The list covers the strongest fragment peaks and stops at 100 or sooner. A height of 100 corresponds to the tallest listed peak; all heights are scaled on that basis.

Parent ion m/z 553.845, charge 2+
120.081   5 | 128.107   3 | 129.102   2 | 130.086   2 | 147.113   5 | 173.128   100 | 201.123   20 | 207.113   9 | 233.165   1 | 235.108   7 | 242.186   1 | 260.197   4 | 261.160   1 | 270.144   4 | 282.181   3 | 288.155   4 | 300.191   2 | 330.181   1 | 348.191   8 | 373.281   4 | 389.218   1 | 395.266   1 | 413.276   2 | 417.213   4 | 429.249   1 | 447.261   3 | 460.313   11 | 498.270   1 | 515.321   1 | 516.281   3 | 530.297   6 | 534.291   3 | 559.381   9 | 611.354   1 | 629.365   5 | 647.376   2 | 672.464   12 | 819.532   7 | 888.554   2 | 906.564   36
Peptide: SISFLVSLLK, probability 0.99
PTMs: none
Calculated monoisotopic mass: 1105.6747 Da
Bonds covered: 8 of 9
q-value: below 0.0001
Source protein: Large ribosomal subunit protein uL1 (RPL10A, O15613)
Species: Entamoeba histolytica
Precursor neutral mass: 1105.675 Da
Order taken from the database: S1-I2
Fragment annotation:
ion	m/z
immonium F	120.08
y1-H2O	129.10
y1-NH3	130.09
y1	147.11
a2	173.13
b2	201.12
int. SF-CO	207.11
int. FL-CO	233.17
int. SF	235.11
y2-H2O	242.19
y2	260.20
int. FL	261.16
b3-H2O	270.14
int. LVS-H2O	282.18
b3	288.16
int. LVS	300.19
int. ISF-H2O	330.18
int. ISF	348.19
y3	373.28
int. LVSL	413.28
b4-H2O	417.21
int. SFLV	447.26
y4	460.31
b5-H2O	530.30
y5	559.38
b6-H2O	629.37
b6	647.38
y6	672.46
y7	819.53
y8-H2O	888.55
y8	906.56

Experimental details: The origin of the sample is Entamoeba histolytica HM-1:IMSS. Digestion protease: trypsin. MS/MS acquired on Orbitrap Fusion Lumos.